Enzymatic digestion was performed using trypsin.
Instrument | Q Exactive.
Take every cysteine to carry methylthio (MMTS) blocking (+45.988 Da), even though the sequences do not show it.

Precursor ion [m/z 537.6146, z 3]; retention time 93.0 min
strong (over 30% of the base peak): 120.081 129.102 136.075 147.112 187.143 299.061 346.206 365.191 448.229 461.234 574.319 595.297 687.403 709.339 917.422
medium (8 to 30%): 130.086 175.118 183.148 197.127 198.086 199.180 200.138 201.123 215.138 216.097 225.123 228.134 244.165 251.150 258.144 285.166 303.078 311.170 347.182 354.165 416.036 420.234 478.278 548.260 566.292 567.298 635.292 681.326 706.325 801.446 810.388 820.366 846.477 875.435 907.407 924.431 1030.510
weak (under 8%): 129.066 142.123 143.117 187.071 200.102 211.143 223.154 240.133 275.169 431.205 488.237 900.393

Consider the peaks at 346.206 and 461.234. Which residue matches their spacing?
The gap equals 115.028 and corresponds to aspartate (D), which has a residue mass of 115.027.

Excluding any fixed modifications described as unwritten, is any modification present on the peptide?
No, there is none to report.

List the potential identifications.
RQYFNTNLLDAQK
Reliability: near certain, 99%
Other contenders: n/a

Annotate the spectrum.
- 120.08: Imm-F
- 129.10: y1-H2O
- 709.34: b5
- 574.32: y5
- 461.23: y4
- 595.30: b4
- 448.23: b3
- 136.08: Imm-Y
- 687.40: y6
- 346.21: y3
- 147.11: y1
- 924.43: b7
- 567.30: a4
- 258.14: y2-NH3
- 200.14: internal NL-CO
- 420.23: a3
- 285.17: b2
- 228.13: internal NL
- 130.09: y1-NH3
- 810.39: b6
- 801.45: y7
- 198.09: internal NT-H2O
- 216.10: internal NT
- 907.41: b7-NH3
- 200.10: internal AQ
- 275.17: y2
- 187.07: internal DA
- 431.21: b3-NH3

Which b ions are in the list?
b2, b3, b4, b5, b6 and b7.

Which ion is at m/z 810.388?
m/z 810.388 is due to b6, that is, the first 6 residues (RQYFNT), charge 1+.

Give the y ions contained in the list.
y1, y2, y3, y4, y5, y6 and y7.